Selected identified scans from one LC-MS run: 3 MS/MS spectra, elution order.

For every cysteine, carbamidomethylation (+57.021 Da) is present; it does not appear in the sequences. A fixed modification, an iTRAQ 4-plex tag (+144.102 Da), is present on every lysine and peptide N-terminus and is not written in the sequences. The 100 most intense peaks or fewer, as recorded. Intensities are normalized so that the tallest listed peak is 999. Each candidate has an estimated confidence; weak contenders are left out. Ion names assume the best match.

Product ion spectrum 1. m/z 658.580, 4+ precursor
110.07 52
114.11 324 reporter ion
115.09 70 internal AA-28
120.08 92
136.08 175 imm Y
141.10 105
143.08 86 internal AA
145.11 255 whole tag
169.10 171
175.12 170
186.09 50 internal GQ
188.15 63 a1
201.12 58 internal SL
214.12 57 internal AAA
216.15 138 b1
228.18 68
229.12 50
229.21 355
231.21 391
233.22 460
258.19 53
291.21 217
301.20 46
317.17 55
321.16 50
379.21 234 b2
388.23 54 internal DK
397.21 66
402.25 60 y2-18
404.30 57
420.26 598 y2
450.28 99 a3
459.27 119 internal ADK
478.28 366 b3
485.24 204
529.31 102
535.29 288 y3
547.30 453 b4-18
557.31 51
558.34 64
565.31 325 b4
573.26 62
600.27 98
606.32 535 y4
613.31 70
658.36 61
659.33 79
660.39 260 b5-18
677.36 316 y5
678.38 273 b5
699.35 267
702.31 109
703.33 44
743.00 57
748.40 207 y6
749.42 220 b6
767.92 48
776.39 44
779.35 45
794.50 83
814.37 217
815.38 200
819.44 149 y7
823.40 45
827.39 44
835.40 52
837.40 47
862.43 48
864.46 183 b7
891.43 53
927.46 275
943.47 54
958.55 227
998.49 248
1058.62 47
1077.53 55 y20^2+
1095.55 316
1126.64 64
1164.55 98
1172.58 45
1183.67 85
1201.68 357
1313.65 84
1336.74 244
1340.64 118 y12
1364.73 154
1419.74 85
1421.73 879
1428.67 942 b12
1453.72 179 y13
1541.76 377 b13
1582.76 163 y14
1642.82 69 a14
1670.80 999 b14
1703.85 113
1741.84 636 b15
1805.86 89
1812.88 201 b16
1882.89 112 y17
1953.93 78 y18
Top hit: AYVSLADGQELDLEAAAAAADKE + a sodium ion in place of a proton (+21.982 Da) (site open)
Confidence: probable
Species: Neisseria gonorrhoeae

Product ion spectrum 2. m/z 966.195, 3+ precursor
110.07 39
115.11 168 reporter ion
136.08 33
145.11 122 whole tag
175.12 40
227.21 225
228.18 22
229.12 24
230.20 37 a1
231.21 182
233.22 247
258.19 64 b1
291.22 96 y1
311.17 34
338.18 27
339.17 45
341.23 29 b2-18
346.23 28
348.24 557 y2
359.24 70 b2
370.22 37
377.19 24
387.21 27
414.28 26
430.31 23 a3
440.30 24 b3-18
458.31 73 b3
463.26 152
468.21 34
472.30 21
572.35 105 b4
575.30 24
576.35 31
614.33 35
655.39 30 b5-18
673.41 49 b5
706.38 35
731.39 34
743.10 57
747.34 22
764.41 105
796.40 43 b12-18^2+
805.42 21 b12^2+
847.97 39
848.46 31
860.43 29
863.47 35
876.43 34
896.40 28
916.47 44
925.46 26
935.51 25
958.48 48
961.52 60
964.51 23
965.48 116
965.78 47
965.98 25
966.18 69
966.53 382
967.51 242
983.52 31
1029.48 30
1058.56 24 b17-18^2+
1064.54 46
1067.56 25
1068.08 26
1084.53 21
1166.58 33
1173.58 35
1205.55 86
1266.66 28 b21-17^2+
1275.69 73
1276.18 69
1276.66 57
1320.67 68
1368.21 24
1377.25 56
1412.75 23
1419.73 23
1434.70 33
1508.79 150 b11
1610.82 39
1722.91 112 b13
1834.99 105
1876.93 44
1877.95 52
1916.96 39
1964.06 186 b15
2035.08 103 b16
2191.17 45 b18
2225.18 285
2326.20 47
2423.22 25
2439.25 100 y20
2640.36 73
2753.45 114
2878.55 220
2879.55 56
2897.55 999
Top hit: LTVNTPAEEKDTLLQAVGMLNGK plus a sodium ion in place of a proton (+21.982 Da), site not determined
Confidence: probable

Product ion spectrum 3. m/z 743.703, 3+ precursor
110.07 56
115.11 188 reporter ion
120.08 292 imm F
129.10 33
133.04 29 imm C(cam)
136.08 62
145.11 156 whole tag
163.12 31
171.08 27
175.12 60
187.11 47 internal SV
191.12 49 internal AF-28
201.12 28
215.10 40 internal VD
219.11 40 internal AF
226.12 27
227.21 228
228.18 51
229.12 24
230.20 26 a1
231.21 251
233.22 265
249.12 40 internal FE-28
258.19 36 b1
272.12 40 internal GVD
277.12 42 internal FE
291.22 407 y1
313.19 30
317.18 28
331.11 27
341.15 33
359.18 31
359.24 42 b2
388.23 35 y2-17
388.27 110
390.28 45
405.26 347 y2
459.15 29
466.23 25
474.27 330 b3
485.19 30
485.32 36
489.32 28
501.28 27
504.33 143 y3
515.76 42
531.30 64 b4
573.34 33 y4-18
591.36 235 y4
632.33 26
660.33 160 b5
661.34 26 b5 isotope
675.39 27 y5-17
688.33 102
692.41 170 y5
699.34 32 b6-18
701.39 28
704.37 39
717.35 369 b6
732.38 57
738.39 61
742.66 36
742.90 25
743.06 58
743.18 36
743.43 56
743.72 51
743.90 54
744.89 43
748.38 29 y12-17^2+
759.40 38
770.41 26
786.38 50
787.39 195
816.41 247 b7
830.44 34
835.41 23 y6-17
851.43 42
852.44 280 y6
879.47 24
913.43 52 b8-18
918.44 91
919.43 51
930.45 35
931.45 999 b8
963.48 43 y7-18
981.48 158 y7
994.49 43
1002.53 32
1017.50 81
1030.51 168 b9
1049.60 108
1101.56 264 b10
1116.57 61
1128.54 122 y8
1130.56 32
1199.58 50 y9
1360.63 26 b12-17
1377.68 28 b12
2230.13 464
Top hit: LTN[Deamidated]GEGVDVAFECTSVNK
Confidence: secure
Chemical formula: C89[13C]6H153N23[15N]2O34S
Species: Neisseria gonorrhoeae
Stretches of unproven order: none

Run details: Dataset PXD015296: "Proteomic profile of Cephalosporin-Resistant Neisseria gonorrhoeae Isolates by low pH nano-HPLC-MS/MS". Sampled organism(s): Neisseria gonorrhoeae. The study compares the whole-cell proteomes of three extended-spectrum cephalosporin-resistant Neisseria gonorrhoeae clinical isolates with the susceptible reference strain ATCC 49226 to explore resistance mechanisms. All four strains were labelled with iTRAQ 4plex, mixed, and fractionated by high-pH reversed-phase chromatography before low-pH nano-LC-MS/MS. Recorded for this sample: material: cells; medium: GC agar; time: 20 h growth; extract: whole-cell lysate, tryptic peptides; itraq channels: reference strain ATCC 49226 (114) and three cephalosporin-resistant clinical isolates (115, 116, 117). The sample was digested using trypsin. Instrument: Q Exactive.